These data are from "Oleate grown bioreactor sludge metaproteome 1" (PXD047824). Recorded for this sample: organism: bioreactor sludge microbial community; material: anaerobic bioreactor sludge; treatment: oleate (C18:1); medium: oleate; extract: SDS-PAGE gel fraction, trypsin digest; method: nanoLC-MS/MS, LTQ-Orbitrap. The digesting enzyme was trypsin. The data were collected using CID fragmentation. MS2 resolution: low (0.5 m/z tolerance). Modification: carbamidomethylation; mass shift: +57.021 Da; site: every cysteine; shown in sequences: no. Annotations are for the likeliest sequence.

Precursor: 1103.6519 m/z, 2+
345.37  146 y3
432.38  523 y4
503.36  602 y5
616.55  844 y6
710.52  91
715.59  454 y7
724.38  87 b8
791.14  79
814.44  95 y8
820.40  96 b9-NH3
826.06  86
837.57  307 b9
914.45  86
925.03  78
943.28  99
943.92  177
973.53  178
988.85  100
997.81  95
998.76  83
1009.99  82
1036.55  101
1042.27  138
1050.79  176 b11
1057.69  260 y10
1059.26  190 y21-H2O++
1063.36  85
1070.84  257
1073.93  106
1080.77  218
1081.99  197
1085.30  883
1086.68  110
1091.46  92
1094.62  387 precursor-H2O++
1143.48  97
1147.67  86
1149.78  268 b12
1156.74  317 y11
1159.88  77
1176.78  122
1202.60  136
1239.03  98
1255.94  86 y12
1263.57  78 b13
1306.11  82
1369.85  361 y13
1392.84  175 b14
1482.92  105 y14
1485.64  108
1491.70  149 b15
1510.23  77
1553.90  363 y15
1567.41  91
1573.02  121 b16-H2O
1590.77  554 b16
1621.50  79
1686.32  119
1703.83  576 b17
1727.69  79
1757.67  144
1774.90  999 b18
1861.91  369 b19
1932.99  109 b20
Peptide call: ALGAQVIALNVVNEVVIASAVR (prob. 99%)
PTMs: none
Precursor mass error: +2.1 ppm
Explained intensity: 65%
Backbone bonds with an ion: 14 of 21
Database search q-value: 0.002
Neutral mass: 2205.289 Da
Residues the ladder does not order: A1-I7, V21-R22